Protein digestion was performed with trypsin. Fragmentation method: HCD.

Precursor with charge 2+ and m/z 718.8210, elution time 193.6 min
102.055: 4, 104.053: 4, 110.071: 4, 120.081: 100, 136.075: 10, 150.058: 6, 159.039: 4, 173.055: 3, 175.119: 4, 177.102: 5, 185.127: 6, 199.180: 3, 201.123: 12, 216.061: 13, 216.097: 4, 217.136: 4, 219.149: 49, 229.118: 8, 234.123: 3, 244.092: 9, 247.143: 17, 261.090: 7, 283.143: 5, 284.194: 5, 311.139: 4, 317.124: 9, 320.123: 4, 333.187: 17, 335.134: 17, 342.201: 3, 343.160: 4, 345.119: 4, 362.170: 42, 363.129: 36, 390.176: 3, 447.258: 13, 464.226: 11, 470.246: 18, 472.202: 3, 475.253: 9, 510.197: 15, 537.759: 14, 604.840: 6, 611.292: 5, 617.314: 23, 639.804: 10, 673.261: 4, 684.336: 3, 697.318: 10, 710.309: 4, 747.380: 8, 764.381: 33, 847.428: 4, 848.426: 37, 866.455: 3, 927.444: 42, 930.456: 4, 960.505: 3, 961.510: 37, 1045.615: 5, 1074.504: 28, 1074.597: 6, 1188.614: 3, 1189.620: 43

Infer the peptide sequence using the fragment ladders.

In neutral form, the 2+ precursor at m/z 718.8210 has a mass of 1435.627 Da.

y fragments, read from the C-terminus, starting with one water and one proton (19.018):
y1 175.119: +156.101 = R
y3 333.187: +158.068 = maybe A + S, or G + T; order not shown
y4 470.246: +137.059 = H
y5 617.314: +147.068 = F
y6 764.381: +147.067 = F
y7 927.444: +163.063 = Y
y8 1074.504: +147.060 = F
Step from the last y ion to MH+: 362.13 = a gap of unknown composition

The b ions, taken from the N-terminus, build up from a proton (1.007):
b1 159.039: +158.032 = D with the terminal +43.01
b2 216.061: +57.022 = G
b3 363.129: +147.068 = F
b4 510.197: +147.068 = F
b5 673.261: +163.064 = Y

Reading, N- to C-terminus: (+43.01)-DGFFYFFH<158.068>R (unresolved stretches are given as masses).

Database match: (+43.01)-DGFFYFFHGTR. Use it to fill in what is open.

GT weighs 158.069, for the gap of 158.068.
Whole peptide: calculated 1435.631 Da, measured 1435.627.

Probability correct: 0.99
Fragment matches:
110.071  imm. H
120.081  imm. F
136.075  imm. Y
159.039  b1
175.119  y1
216.061  b2
283.143  int. FY-28
311.139  int. FY
333.187  y3
335.134  a3
345.119  b3-18
363.129  b3
464.226  y7(2+)
470.246  y4
510.197  b4
537.759  y8(2+)
611.292  y9(2+)
617.314  y5
639.804  y10(2+)
673.261  b5
710.309  precursor-17(2+)
764.381  y6
927.444  y7
1074.504  y8